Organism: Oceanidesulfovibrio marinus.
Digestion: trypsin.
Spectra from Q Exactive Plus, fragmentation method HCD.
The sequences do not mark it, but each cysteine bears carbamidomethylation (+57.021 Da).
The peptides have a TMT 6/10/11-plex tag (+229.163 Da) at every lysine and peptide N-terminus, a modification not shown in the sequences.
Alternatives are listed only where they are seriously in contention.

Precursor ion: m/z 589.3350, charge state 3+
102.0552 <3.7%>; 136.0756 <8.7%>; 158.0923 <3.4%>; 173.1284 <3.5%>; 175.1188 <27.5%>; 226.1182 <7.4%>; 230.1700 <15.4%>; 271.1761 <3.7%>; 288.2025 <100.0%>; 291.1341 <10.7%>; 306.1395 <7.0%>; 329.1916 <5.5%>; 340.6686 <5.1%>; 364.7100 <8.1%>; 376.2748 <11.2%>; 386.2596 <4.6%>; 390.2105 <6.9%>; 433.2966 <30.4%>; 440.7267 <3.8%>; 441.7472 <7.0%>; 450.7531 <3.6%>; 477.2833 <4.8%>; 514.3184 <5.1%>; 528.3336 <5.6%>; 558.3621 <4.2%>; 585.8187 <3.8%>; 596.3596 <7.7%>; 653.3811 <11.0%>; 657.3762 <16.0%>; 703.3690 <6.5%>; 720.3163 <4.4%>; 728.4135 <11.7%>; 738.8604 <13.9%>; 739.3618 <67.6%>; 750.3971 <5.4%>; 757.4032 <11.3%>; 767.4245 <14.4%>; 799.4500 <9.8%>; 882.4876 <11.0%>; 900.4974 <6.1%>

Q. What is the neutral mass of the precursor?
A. Neutral mass: 1764.983 Da; formula: (m/z − 1.00728) × 3.

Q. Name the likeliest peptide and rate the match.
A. ANIEAATVNGYGK
Reliability: almost certain

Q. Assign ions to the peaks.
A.
376.2748: y1
433.2966: y2
596.3596: y3
653.3811: y4
767.4245: y5
528.3336: b3
657.3762: b4
728.4135: b5
799.4500: b6
900.4974: b7
750.3971: y5-NH3
882.4876: b7-H2O
102.0552: E immonium
136.0756: Y immonium
230.1700: whole tag